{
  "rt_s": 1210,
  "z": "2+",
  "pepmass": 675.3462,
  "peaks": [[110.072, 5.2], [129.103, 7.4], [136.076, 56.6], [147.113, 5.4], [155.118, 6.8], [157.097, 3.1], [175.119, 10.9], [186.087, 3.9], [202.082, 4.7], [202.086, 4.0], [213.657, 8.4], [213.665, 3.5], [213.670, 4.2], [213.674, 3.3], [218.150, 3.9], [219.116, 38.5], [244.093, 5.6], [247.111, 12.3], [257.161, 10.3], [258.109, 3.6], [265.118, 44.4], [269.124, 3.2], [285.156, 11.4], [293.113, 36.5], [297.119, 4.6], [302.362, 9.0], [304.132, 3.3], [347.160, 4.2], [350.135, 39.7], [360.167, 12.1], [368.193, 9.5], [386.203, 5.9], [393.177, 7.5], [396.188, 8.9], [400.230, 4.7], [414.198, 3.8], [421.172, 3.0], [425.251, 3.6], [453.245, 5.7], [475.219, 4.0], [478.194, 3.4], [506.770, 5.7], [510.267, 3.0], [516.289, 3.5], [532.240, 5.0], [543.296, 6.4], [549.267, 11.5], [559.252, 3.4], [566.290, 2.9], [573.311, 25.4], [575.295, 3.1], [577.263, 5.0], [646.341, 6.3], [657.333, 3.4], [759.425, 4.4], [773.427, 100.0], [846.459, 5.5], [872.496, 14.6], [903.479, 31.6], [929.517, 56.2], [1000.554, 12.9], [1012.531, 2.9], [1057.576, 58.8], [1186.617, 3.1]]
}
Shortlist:
#1 YEGAGVVTGNNLR [likely]
#2 YEGAGVVTGNNIR [long shot]
Neutral mass: 1348.678 Da
Peak identities (first sequence): 175.119 [y1]; 516.289 [y4]; 573.311 [y5]; 773.427 [y7]; 872.496 [y8]; 929.517 [y9]; 1000.554 [y10]; 1057.576 [y11]; 1186.617 [y12]; 293.113 [b2]; 350.135 [b3]; 421.172 [b4]; 478.194 [b5]; 577.263 [b6]; 657.333 [y6-NH3]; 559.252 [b6-H2O]; 265.118 [a2]; 393.177 [a4]; 549.267 [a6]; 129.103 [internal-GV-CO]; 157.097 [internal-GV]; 186.087 [internal-GAG]; 258.109 [internal-EGA]; 285.156 [internal-GAGV]; 136.076 [Imm-Y]

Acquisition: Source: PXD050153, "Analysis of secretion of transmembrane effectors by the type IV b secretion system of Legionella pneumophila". The biological material was derived from Legionella pneumophila. Proteolysis was carried out with trypsin. Fragment spectra were generated by HCD and measured on Q Exactive.